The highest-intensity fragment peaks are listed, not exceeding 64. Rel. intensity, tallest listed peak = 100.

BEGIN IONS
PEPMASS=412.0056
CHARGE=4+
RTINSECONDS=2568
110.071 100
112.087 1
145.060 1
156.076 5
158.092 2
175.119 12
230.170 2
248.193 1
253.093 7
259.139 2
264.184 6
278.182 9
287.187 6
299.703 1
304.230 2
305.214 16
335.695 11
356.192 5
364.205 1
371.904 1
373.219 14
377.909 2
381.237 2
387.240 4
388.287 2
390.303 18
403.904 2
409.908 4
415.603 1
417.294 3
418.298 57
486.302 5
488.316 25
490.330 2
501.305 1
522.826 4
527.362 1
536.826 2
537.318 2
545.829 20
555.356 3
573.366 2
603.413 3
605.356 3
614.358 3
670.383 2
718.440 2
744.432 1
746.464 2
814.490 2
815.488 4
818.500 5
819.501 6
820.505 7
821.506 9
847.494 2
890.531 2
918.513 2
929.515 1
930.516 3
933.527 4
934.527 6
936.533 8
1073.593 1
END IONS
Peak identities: 175.119 is y1 | 373.219 is y3 | 486.302 is y4 | 488.316 is y6^2+ | 545.829 is y7^2+ | 614.358 is y8^2+ | 409.908 is y8^3+ | 418.298 is b1 | 555.356 is b2 | 278.182 is b2^2+ | 670.383 is b3 | 335.695 is b3^2+ | 364.205 is b4^2+ | 387.240 is b5^3+ | 158.092 is y1-NH3 | 259.139 is y2-NH3 | 356.192 is y3-NH3 | 536.826 is y7-H2O^2+ | 537.318 is y7-NH3^2+ | 605.356 is y8-H2O^2+ | 390.303 is a1 | 527.362 is a2 | 253.093 is int. HN(+0.98) | 490.330 is int. GK(+304.21) | 603.413 is int. GK(+304.21)L | 718.440 is int. N(+0.98)GK(+304.21)L | 110.071 is imm(H) | 112.087 is imm(R-NH3) | 305.214 is cleaved tag
Top candidate: (+304.21)-LHN(+0.98)GK(+304.21)LPTR [99%]
Formula: C61[13C]14H127N17[15N]4O19; Bond coverage: 7 of 8; Protein: Basement membrane-specific heparan sulfate proteoglycan core protein (HSPG2, P98160); Location: 1809-1817; Stretches of unproven order: P7-T8

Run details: Taxonomy: Homo sapiens. Protein cleavage by trypsin. Measured on Orbitrap Exploris 480 (HCD).